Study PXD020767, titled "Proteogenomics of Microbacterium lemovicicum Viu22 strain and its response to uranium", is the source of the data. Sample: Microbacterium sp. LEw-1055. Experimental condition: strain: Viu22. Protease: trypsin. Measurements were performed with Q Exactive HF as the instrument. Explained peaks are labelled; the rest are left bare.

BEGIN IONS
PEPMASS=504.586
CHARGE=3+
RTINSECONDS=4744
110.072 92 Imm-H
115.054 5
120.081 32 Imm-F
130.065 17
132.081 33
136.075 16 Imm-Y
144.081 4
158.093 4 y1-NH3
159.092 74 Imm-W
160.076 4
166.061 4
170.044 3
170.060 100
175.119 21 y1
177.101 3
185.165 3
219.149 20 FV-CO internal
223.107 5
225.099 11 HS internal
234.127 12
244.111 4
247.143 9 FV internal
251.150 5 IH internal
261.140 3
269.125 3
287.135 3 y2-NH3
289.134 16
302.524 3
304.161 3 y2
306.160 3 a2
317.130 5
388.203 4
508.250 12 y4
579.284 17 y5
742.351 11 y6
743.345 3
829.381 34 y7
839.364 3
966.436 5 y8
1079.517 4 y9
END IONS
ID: WFVIHSYAGFER - 0.99
Bond coverage: 8 of 11
Precursor neutral mass: 1510.736 Da